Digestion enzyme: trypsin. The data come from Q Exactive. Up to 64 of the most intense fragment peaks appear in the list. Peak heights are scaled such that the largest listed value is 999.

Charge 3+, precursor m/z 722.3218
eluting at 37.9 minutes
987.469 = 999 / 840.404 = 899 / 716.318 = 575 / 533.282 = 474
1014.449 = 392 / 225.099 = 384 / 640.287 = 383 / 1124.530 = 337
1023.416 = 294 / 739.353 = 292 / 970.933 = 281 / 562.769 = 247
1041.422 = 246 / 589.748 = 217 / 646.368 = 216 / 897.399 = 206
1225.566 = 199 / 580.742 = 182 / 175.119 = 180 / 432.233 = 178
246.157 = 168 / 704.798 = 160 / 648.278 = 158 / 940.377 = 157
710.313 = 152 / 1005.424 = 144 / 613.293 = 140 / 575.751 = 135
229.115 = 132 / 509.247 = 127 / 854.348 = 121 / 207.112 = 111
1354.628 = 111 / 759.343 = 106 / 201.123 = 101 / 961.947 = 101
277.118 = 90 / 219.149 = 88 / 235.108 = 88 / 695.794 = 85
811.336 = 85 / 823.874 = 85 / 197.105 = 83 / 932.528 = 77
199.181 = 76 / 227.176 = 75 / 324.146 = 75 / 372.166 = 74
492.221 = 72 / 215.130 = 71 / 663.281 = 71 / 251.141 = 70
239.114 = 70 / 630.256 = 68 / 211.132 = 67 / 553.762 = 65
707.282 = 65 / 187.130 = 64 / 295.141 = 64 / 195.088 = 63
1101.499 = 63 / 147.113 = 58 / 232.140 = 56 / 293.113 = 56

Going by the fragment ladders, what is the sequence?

A neutral mass of 2163.944 Da follows from the precursor at m/z 722.3218 with charge 3+.

y-ion series, C-terminus onward, starting at 19.018 (water plus a proton):
y1 175.119: +156.101 = R
y2 232.140: +57.021 = G
y4 509.247: +277.107 = maybe N + Y; order not shown
y5 640.287: +131.040 = M
y6 739.353: +99.066 = V
y7 840.404: +101.051 = T
y8 987.469: +147.065 = F
y9 1124.530: +137.061 = H
y10 1225.566: +101.036 = T
y11 1354.628: +129.062 = E
Step from the last y ion to MH+: 810.32 = a gap of unknown composition

Here is the b series, read from the N-terminus and starting from a proton (1.007):
b2 225.099: +224.092 = maybe H + S; order not shown
b3 372.166: +147.067 = F
b5 648.278: +276.112 = maybe E + F; order not shown
b6 811.336: +163.058 = Y
b7 940.377: +129.041 = E
b8 1041.422: +101.045 = T

Partial sequence: <gap 224.092>F<gap 276.112>YETHFTVM<gap 277.107>GR.

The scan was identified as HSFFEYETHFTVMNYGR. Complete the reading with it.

HS accounts for the 224.092 gap (calc. 224.091).
FE accounts for the 276.112 gap (calc. 276.111).
NY accounts for the 277.107 gap (calc. 277.106).
Whole peptide: calculated 2163.947 Da, measured 2163.944.

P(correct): 99%
Peaks accounted for: 175.12: y1, 232.14: y2, 509.25: y4, 640.29: y5, 739.35: y6, 840.40: y7, 987.47: y8, 1124.53: y9, 562.77: y9^2, 1225.57: y10, 613.29: y10^2, 1354.63: y11, 759.34: y12^2, 823.87: y13^2, 897.40: y14^2, 970.93: y15^2, 1014.45: y16^2, 225.10: b2, 372.17: b3, 648.28: b5, 811.34: b6, 940.38: b7, 1041.42: b8, 589.75: b9^2, 663.28: b10^2, 492.22: y4-NH3, 553.76: y9-H2O^2, 1023.42: b8-H2O, 580.74: b9-H2O^2, 704.80: b11-H2O^2, 197.11: a2, 716.32: precursor-H2O^3, 201.12: TV internal, 207.11: SF-CO internal, 235.11: SF internal, 239.11: TH internal, 277.12: FE internal, 293.11: EY internal, 295.14: FF internal